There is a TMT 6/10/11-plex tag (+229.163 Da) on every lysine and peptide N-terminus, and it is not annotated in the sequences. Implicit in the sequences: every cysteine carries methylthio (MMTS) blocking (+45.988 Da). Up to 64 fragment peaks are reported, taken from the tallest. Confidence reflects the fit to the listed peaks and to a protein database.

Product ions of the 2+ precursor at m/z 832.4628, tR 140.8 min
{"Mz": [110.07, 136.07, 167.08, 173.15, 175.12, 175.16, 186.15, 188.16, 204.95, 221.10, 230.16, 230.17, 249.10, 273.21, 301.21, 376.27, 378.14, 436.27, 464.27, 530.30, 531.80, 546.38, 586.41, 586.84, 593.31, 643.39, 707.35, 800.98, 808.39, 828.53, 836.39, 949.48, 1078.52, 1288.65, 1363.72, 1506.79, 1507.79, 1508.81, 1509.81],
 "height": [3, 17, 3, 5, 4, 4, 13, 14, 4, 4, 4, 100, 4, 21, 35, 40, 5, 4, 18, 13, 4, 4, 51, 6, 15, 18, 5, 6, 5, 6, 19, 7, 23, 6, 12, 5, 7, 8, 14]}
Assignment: AYENELEPLK
Probability: 99%
Lower-ranked matches: none close
Molecular formula: C70[13C]8H124N14[15N]2O23; Precursor mass error: -7.4 ppm; Explained intensity: 71%; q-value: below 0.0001; Neutral mass: 1662.911 Da; Order not fixed by the main ion series: P8-L9
Peaks accounted for: 230.17 is tag ion, 586.41 is y3, 376.27 is y1, 301.21 is b1, 1078.52 is b7, 273.21 is a1, 836.39 is b5, 464.27 is b2, 136.07 is immonium Y, 593.31 is b3, 1363.72 is y9, 949.48 is b6, 828.53 is y5, 1288.65 is b9, 707.35 is b4, 436.27 is a2

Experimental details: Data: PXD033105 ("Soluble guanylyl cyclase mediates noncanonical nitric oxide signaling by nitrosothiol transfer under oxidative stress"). Species in the dataset: Mus musculus and Rattus norvegicus. The study asks how soluble guanylyl cyclase (GC1) alpha subunit transfers nitrosothiols to other proteins (transnitrosation) under oxidative stress, including to oxidized thioredoxin 1 and RhoA. Cysteine S-nitrosation targets were identified by TMT-labelled quantitative proteomics with biotin-switch enrichment of modified peptides. Protease: trypsin. Acquisition was done on Q Exactive HF.